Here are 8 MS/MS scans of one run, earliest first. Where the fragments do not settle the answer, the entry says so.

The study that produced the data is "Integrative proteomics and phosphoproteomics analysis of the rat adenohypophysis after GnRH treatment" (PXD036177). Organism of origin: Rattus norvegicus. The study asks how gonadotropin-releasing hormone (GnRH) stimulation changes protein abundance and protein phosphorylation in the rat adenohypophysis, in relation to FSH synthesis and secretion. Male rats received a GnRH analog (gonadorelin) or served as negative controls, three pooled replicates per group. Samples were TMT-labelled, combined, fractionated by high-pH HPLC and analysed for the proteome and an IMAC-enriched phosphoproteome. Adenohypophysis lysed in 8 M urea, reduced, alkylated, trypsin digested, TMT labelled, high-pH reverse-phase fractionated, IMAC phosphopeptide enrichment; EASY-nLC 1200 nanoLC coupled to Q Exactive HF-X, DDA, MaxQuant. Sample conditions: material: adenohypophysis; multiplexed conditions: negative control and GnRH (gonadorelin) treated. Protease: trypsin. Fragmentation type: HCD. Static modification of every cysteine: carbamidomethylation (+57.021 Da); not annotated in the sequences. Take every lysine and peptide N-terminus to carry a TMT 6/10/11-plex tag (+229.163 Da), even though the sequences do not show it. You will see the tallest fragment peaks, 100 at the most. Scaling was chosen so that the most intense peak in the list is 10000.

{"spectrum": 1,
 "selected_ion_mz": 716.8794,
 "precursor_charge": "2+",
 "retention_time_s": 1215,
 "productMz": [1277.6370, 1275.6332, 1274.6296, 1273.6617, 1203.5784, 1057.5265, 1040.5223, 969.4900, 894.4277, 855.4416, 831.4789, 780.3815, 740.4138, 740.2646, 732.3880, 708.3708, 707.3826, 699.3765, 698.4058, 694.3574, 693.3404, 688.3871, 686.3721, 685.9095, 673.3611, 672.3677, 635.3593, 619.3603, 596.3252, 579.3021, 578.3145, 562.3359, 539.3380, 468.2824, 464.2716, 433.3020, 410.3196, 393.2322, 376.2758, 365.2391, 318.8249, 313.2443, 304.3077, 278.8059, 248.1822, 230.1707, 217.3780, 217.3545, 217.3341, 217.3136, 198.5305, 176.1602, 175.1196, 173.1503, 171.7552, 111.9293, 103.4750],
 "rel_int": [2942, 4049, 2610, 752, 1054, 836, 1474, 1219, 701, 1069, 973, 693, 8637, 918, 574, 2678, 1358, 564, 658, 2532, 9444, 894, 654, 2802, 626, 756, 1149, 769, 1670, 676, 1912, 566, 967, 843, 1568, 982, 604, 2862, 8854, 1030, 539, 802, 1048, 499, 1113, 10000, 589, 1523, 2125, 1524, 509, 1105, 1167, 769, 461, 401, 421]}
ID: YANN[Deamidated]SNYK (prob. 0.99)
Molecular formula: C58[13C]8H99N13[15N]2O20
Order taken from the database: S5-N6
Explained peaks: {"230.1707": "whole tag", "365.2391": "a1+", "376.2758": "y1+", "393.2322": "b1+", "464.2716": "b2+", "539.3380": "y2+", "578.3145": "b3+", "693.3404": "b4+", "708.3708": "p-NH3++", "740.4138": "y4+", "855.4416": "y5+", "969.4900": "y6+", "1040.5223": "y7+"}

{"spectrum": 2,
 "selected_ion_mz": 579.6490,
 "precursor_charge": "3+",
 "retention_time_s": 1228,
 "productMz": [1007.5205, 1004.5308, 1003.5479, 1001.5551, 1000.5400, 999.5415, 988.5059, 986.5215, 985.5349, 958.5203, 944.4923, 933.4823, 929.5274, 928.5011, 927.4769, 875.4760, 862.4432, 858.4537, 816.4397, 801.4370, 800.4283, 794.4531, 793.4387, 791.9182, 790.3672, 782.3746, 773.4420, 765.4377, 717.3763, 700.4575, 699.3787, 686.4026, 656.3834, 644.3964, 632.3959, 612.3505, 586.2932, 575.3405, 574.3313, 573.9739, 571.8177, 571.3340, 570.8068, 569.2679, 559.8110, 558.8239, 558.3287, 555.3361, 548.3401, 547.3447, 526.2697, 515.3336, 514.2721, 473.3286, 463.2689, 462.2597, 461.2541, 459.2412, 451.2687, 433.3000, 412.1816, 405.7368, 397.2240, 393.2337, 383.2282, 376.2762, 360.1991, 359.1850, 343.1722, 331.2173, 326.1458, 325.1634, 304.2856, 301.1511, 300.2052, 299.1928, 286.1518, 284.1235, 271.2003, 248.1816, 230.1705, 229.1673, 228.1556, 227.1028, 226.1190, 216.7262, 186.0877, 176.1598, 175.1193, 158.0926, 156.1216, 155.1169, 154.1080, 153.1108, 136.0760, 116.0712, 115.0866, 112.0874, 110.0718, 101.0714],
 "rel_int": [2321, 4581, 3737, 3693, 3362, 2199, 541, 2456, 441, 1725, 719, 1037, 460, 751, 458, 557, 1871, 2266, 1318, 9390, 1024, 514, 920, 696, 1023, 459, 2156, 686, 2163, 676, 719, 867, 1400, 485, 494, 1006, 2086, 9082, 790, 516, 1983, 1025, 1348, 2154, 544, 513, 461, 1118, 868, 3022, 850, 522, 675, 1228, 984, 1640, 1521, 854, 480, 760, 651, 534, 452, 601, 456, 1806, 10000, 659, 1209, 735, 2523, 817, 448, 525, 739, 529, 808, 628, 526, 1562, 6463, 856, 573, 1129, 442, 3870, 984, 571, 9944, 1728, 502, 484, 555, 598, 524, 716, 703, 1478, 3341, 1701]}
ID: PVETHQVHEYLR (prob. 0.99)
Molecular formula: C75[13C]4H122N21[15N]O22
Order taken from the database: P1-E3, H8-E9, Y10-L11
Explained peaks: {"101.0714": "Q immonium", "110.0718": "H immonium", "112.0874": "R-NH3 immonium", "136.0760": "Y immonium", "158.0926": "y1-NH3+", "175.1193": "y1+", "230.1705": "whole tag", "359.1850": "y5++", "397.2240": "b5++", "451.2687": "y3+", "461.2541": "b6++", "555.3361": "b3+", "570.8068": "b8-NH3++", "573.9739": "p-NH3+++", "656.3834": "b4+", "717.3763": "y5+", "793.4387": "b5+", "816.4397": "y6+", "927.4769": "y7-NH3+", "944.4923": "y7+", "1003.5479": "b7-NH3+"}

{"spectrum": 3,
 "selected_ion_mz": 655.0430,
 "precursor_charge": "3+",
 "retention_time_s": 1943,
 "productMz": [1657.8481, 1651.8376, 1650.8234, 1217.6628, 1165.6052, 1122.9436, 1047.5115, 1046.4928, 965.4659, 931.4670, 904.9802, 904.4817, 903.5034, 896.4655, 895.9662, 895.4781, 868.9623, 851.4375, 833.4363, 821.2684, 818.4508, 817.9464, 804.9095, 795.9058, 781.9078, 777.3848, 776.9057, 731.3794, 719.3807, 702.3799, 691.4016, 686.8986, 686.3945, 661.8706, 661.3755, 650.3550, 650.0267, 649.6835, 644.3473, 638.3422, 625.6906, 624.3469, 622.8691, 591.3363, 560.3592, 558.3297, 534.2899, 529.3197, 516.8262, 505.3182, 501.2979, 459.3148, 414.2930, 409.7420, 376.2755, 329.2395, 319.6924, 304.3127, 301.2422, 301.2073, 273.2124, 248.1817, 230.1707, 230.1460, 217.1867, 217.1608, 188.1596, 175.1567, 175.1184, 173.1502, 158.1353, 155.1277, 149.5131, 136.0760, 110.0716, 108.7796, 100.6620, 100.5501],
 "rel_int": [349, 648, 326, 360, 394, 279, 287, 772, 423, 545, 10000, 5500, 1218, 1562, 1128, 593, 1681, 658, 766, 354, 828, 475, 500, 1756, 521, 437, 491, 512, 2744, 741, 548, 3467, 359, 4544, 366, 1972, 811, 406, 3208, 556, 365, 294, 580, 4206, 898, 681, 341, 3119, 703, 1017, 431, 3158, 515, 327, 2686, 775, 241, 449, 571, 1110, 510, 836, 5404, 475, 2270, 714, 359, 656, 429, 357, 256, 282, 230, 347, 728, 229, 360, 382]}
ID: VFDPQN[Deamidated]DKPSK (prob. 0.90); alternatively VFDPQ[Deamidated]NDKPSK (prob. 0.10)
The peaks do not settle the modification site.
Molecular formula: C80[13C]12H146N17[15N]3O26
Order taken from the database: F2-D3, P4-N6, P9-S10
Explained peaks, assuming the first: {"230.1707": "whole tag", "301.2422": "a1+", "329.2395": "b1+", "376.2755": "y1+", "459.3148": "y4++", "516.8262": "y5++", "560.3592": "y3+", "591.3363": "b3+", "686.8986": "y8++", "702.3799": "b8++", "817.9464": "y10++", "818.4508": "y10++ isotope", "931.4670": "b6+", "1046.4928": "b7+"}

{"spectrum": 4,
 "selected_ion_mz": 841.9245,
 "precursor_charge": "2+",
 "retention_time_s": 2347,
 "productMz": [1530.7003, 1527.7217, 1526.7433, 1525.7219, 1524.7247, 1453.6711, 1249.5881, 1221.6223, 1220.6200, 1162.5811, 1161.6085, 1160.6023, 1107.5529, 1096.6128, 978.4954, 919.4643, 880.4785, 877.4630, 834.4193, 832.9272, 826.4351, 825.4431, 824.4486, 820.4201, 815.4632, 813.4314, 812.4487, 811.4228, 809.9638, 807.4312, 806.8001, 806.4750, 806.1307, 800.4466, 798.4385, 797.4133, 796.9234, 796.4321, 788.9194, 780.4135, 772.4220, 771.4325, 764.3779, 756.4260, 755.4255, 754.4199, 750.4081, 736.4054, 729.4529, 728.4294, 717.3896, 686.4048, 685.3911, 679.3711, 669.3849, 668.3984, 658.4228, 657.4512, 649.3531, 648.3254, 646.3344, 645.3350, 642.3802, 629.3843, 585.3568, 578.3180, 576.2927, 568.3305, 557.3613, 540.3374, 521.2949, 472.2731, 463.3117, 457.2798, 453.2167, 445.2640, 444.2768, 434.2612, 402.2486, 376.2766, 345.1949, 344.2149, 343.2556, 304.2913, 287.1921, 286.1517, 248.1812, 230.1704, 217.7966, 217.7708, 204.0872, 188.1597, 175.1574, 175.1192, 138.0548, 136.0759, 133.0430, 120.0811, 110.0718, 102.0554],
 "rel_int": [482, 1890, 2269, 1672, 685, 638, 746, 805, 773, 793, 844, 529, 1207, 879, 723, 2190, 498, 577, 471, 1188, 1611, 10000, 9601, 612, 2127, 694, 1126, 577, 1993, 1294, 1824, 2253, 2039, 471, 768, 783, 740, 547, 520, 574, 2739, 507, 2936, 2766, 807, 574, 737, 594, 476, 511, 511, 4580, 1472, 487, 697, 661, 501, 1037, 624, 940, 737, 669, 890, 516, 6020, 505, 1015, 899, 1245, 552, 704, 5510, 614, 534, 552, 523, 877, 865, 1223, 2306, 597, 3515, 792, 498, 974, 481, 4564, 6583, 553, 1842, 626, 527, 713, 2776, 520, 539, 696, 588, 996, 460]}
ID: GFSGADLTEICQR (prob. 0.90)
Molecular formula: C68[13C]4H116N19[15N]O24S
Specificity: one end was not made by the enzyme
Order taken from the database: T8-E9, I10-Q12
Explained peaks: {"102.0554": "E immonium", "120.0811": "F immonium", "133.0430": "C(cam) immonium", "175.1192": "y1+", "230.1704": "whole tag", "286.1517": "y2-NH3+", "287.1921": "b1+", "434.2612": "b2+", "521.2949": "b3+", "576.2927": "y4+", "578.3180": "b4+", "649.3531": "b5+", "764.3779": "b6+", "877.4630": "b7+", "919.4643": "y7+", "1107.5529": "b9+", "1249.5881": "y11+"}

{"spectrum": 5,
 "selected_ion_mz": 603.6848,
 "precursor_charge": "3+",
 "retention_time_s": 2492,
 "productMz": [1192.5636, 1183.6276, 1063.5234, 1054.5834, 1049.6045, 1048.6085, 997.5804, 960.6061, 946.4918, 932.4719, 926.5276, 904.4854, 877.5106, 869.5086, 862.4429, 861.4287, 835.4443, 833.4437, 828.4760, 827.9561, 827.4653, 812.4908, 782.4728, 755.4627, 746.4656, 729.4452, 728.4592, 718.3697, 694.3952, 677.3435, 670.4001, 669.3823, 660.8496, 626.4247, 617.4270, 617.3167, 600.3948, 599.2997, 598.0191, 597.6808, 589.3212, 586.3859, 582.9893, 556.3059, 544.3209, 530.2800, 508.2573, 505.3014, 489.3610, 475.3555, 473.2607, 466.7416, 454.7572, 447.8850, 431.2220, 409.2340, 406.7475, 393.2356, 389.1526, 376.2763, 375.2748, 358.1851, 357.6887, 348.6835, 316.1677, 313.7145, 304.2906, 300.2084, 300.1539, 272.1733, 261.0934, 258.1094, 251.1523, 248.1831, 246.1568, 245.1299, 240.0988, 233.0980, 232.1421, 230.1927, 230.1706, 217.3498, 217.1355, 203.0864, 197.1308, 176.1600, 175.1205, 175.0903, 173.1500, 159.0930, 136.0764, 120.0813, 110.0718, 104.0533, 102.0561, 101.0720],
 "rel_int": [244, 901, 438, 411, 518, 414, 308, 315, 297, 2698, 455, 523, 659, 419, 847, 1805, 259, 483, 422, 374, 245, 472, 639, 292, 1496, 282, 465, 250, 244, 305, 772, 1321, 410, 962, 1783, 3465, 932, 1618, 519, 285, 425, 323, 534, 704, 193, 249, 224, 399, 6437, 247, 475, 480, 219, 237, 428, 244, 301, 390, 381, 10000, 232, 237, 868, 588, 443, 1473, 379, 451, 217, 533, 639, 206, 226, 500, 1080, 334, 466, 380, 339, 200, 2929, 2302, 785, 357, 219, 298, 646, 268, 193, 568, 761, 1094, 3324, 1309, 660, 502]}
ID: YYLLSGAGEHLK (prob. 0.99)
Molecular formula: C79[13C]8H135N17[15N]2O22
Specificity: one end was not made by the enzyme
Order taken from the database: none
Explained peaks: {"102.0561": "E immonium", "110.0718": "H immonium", "136.0764": "Y immonium", "230.1706": "whole tag", "240.0988": "int. AGE-H2O", "258.1094": "int. AGE", "313.7145": "y3++", "376.2763": "y1+", "393.2356": "b1+", "406.7475": "y5++", "489.3610": "y2+", "556.3059": "b2+", "597.6808": "p-H2O+++", "598.0191": "p-NH3+++", "626.4247": "y3+", "660.8496": "b10++", "669.3823": "b3+", "755.4627": "y4+", "782.4728": "b4+", "812.4908": "y5+", "869.5086": "b5+", "926.5276": "b6+", "997.5804": "b7+", "1054.5834": "b8+", "1183.6276": "b9+"}

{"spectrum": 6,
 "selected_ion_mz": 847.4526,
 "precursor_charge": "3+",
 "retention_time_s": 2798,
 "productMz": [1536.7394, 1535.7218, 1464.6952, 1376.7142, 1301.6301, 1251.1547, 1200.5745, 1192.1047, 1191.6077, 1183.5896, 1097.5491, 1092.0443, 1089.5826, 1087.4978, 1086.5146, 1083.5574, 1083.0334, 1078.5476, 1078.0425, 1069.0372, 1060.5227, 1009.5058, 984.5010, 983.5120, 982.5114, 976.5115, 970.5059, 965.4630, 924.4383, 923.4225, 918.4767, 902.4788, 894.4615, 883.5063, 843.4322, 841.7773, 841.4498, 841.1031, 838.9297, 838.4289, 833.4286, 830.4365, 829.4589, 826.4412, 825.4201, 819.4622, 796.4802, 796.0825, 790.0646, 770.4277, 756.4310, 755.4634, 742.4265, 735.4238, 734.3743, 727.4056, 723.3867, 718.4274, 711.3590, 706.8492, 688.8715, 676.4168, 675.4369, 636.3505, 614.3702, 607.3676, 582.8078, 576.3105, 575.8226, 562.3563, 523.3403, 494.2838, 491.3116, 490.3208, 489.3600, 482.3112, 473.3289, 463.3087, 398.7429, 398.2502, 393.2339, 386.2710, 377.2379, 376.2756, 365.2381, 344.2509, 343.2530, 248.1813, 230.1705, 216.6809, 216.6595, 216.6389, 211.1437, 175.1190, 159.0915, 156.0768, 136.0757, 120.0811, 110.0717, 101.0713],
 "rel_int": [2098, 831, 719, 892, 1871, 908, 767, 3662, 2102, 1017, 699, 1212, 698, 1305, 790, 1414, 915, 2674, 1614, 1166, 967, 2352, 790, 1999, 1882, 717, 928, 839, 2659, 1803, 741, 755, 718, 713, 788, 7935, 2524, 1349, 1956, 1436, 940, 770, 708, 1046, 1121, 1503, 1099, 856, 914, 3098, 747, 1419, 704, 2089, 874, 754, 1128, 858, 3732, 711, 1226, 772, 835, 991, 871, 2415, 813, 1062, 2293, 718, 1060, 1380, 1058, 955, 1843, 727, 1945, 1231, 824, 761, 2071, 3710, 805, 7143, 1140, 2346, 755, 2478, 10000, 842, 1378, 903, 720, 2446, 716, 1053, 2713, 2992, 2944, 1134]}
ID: unknown

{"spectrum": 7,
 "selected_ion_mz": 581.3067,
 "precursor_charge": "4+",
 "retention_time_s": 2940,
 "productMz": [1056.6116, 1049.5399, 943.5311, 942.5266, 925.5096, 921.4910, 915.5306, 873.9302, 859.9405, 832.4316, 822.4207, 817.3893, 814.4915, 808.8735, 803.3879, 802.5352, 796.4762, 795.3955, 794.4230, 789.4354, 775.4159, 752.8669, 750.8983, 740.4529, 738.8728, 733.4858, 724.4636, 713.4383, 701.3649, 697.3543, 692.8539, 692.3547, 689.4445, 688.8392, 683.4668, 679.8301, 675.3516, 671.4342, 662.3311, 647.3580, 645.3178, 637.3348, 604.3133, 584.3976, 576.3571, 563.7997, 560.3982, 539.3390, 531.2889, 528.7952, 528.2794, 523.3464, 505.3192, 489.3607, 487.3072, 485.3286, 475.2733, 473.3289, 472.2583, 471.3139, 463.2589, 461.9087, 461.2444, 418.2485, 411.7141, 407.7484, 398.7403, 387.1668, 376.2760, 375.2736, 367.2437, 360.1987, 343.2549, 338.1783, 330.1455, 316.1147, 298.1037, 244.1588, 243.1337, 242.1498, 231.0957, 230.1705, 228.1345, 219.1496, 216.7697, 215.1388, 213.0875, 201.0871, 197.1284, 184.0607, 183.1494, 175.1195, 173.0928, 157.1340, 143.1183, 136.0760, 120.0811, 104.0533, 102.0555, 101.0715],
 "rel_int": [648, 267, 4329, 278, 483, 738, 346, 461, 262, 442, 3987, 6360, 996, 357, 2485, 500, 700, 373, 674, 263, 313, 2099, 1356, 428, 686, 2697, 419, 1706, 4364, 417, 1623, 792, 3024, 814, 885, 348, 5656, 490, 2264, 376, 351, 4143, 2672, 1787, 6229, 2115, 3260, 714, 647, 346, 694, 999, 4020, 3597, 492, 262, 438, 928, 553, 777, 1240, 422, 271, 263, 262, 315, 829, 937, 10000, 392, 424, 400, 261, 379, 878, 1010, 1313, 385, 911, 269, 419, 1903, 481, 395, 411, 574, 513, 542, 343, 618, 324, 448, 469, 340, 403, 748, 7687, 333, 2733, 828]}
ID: STGEAFVQFASQEIAEK plus a sodium ion in place of a proton (+21.982 Da), site not determined (prob. 0.90)
Explained peaks: {"101.0715": "Q immonium", "102.0555": "E immonium", "120.0811": "F immonium", "173.0928": "int. EA-CO", "201.0871": "int. EA", "228.1345": "int. VQ", "230.1705": "whole tag", "244.1588": "y2-H2O++", "376.2760": "y1+", "418.2485": "b2+", "475.2733": "b3+", "487.3072": "y2-H2O+", "505.3192": "y2+", "528.2794": "y7++", "563.7997": "y8++", "576.3571": "y3+", "604.3133": "b4+", "637.3348": "y9++", "647.3580": "a5+", "671.4342": "y4-H2O+", "675.3516": "b5+", "689.4445": "y4+", "692.3547": "y10-H2O++", "692.8539": "y10-NH3++", "701.3649": "y10++", "750.8983": "y11++", "794.4230": "a6+", "822.4207": "b6+", "921.4910": "b7+", "1049.5399": "b8+"}

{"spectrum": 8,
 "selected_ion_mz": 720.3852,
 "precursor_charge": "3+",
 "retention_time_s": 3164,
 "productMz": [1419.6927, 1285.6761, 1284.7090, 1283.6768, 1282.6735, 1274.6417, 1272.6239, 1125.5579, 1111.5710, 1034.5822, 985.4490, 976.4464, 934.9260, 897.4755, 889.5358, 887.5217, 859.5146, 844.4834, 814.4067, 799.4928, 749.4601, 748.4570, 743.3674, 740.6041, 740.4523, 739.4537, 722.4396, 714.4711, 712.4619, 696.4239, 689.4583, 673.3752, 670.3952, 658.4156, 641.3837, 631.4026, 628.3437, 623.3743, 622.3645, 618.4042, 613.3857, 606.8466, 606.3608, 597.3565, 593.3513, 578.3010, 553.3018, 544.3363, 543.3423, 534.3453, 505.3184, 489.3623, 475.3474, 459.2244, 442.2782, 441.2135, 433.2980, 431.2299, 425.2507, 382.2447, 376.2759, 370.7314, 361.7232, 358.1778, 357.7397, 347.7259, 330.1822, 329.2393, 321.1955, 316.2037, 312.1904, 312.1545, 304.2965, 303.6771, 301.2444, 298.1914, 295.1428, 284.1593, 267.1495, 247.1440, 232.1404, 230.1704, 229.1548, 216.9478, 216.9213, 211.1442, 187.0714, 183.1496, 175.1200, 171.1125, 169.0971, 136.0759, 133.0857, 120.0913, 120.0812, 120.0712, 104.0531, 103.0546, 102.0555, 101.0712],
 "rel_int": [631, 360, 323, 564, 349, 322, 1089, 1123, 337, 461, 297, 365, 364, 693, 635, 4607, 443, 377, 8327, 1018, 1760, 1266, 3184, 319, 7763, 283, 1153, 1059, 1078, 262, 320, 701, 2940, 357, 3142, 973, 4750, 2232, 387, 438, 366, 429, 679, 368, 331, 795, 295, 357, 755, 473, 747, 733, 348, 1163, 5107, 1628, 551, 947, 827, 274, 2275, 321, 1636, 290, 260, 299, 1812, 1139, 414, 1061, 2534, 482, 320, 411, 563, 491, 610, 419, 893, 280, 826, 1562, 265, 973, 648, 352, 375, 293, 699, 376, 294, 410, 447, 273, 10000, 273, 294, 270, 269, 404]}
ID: VNPTVFFDIT[Dehydrated]ADGEPLGR (prob. 0.60); alternatively VNPTVFFD[Dehydrated]ITADGEPLGR (prob. 0.25)
The peaks do not settle the modification site.
Explained peaks, assuming the first: {"102.0555": "E immonium", "120.0812": "F immonium", "171.1125": "int. LG", "175.1200": "y1+", "183.1496": "int. PL-CO", "187.0714": "int. AD", "211.1442": "int. PL", "230.1704": "whole tag", "232.1404": "y2+", "247.1440": "int. VF", "267.1495": "int. FF-CO", "295.1428": "int. FF", "301.2444": "a1+", "312.1545": "int. DIT[Dehydrated]", "329.2393": "b1+", "425.2507": "y4-NH3+", "442.2782": "y4+", "459.2244": "int. FDIT[Dehydrated]", "613.3857": "a4+", "623.3743": "b4-H2O+", "628.3437": "y6+", "641.3837": "b4+", "712.4619": "a5+", "722.4396": "b5-H2O+", "740.4523": "b5+", "743.3674": "y7+", "814.4067": "y8+", "887.5217": "b6+", "1034.5822": "b7+", "1125.5579": "y11+", "1272.6239": "y12+", "1419.6927": "y13+"}